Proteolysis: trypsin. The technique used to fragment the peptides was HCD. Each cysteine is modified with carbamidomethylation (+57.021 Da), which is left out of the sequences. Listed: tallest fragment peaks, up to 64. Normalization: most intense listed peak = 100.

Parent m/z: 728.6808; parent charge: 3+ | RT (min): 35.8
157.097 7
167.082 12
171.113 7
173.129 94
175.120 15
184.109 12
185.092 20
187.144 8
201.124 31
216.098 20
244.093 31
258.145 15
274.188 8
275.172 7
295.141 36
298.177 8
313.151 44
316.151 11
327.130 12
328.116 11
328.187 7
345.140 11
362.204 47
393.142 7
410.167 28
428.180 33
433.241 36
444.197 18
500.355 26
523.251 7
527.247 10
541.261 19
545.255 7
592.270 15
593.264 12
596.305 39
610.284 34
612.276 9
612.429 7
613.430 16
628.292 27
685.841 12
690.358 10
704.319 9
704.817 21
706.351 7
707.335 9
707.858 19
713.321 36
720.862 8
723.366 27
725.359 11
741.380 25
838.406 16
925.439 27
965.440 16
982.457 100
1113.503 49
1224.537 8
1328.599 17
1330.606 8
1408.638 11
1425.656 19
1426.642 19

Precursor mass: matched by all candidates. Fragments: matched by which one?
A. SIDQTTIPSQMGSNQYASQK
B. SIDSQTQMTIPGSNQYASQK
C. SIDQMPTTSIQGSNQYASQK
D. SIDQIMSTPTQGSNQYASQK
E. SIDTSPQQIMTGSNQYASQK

Choice A (SIDQTTIPSQMGSNQYASQK). Matching the b and y ions to the spectrum gives 14 for A, 9 for B, 10 for C, 9 for D and 9 for E.

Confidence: 99%
Marked peaks:
157.097: int PS-CO
167.082: int PS-H2O
173.129: a2
185.092: int PS
201.124: b2
216.098: int SQ
244.093: int DQ
258.145: y2-NH3
275.172: y2
295.141: int PSQ-H2O
298.177: int IPS
313.151: int PSQ
316.151: b3
327.130: int DQT-H2O
345.140: int DQT
362.204: y3
433.241: y4
527.247: b5-H2O
545.255: b5
596.305: y5
612.276: y11-H2O^2+
628.292: b6-H2O
704.319: y13-H2O^2+
704.817: y13-NH3^2+
706.351: y6-H2O
707.335: y6-NH3
713.321: y13^2+
741.380: b7-H2O
838.406: y7
925.439: y8
965.440: y9-NH3
982.457: y9
1113.503: y10
1224.537: y11-NH3
1328.599: y12
1425.656: y13